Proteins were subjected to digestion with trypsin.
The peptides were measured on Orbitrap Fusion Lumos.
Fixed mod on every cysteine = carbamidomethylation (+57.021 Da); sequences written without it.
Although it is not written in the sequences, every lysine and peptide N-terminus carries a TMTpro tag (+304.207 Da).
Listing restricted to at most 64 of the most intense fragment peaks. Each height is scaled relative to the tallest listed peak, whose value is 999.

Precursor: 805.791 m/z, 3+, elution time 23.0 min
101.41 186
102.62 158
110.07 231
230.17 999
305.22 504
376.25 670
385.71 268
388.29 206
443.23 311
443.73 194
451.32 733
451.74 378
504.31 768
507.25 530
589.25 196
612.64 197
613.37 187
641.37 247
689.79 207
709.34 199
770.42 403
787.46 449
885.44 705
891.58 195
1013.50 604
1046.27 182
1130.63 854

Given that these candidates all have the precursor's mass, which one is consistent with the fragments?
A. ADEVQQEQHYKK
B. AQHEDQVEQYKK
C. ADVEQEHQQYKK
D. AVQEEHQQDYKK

AQHEDQVEQYKK, labeled B. For the b and y ions, the match counts are 2 for A, 10 for B, 2 for C and 2 for D.

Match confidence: 99%
Peak labels: 504.31 b2; 451.32 y1; 885.44 b5; 376.25 b1; 1013.50 b6; 507.25 b6++; 305.22 cleaved tag; 770.42 b4; 443.23 b5++; 385.71 b4++; 641.37 b3; 110.07 immonium H; 613.37 a3